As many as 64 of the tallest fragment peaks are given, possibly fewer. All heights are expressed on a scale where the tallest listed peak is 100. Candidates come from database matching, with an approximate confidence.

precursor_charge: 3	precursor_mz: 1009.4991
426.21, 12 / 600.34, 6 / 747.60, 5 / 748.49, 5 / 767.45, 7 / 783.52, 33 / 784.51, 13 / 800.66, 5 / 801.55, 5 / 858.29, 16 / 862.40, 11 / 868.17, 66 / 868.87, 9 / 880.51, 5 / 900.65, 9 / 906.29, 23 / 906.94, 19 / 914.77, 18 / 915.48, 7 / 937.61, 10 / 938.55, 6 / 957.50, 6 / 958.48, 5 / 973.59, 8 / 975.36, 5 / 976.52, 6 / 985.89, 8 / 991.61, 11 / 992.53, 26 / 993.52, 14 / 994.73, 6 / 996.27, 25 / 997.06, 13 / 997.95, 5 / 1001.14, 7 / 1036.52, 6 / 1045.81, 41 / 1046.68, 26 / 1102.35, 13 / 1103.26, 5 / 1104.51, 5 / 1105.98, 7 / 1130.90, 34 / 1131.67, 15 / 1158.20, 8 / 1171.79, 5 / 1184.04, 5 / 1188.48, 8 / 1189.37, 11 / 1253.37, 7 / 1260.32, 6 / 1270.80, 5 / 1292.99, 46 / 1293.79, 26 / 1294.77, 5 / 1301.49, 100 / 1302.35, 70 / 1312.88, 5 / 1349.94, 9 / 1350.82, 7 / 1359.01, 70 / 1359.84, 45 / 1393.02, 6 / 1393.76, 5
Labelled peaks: 1171.79 = y9; 800.66 = y13 2+; 858.29 = y14 2+ +D; 914.77 = y15 2+ +L; 996.27 = y16 2+ +Y; 1045.81 = y17 2+ +V; 1102.35 = y18 2+ +I; 1130.90 = y19 2+ +G; 1301.49 = y22 2+ +PED; 868.17 = y22 3+; 1359.01 = y23 2+ +D; 426.21 = b3 +FYD; 767.45 = b6 +PED; 937.61 = b8 +GI; 1036.52 = b9 +V; 992.53 = b17 2+; 1349.94 = y23-H2O 2+; 906.29 = y23 3+ or y15-NH3 2+; 938.55 = b8 iso1
Match: FYDPEDGIVYLDSNNIKDLNVQWLR
P(correct): 0.99
PTMs: none | Calculated mass: 3025.4822 Da | Bonds covered: 11 of 24 | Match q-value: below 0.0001 | Precursor neutral mass: 3025.475 Da

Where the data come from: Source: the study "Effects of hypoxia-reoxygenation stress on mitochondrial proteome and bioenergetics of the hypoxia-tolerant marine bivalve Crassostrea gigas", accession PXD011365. In terms of species, the sample is from Magallana gigas. Sample conditions: material: gill mitochondria; extract: phosphoprotein-enriched mitochondrial proteins. The protease used was trypsin. Fragment m/z values are accurate only to about 0.5.